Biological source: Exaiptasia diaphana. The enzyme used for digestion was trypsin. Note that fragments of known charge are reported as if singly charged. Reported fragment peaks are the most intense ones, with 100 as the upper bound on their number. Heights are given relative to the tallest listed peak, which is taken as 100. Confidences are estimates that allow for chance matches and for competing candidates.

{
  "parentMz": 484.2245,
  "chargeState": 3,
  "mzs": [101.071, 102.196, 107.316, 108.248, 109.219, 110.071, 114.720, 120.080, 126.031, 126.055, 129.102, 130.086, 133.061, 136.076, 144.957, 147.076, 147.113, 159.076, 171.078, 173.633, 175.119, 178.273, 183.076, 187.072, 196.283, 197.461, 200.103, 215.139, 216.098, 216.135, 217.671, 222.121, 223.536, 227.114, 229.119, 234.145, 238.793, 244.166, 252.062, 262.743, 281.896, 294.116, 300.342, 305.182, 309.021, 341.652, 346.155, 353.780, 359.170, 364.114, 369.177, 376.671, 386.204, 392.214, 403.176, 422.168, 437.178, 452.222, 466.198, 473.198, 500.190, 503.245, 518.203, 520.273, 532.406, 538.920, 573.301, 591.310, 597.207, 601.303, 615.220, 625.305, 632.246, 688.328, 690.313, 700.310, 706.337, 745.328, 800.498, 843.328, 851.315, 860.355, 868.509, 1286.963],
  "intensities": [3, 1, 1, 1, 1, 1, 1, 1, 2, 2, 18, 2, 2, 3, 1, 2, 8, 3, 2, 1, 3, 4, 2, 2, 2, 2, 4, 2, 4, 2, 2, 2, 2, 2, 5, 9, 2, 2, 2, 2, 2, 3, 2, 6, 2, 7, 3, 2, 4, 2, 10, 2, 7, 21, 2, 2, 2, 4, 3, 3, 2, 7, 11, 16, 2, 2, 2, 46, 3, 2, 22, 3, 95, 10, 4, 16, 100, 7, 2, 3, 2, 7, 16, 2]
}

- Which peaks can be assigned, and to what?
  147.113,y1
234.145,y2
305.182,y3
392.214,y4
520.273,y5
591.310,y6
706.337,y7
369.177,y11 3+
346.155,b3
403.176,b4
518.203,b5
632.246,b6
745.328,b7
860.355,b8
466.198,b9 2+
129.102,y1-H2O
130.086,y1-NH3
216.135,y2-H2O
503.245,y5-NH3
573.301,y6-H2O
688.328,y7-H2O
500.190,b5-H2O
615.220,b6-NH3
843.328,b8-NH3
422.168,b8-NH3 2+
159.076,internal SA
187.072,internal DA
200.103,internal AQ
216.098,internal QS
229.119,internal ID
101.071,Q immonium

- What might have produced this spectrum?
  {"KGC[+57.0215]GDNIDAQSASK": 0.99}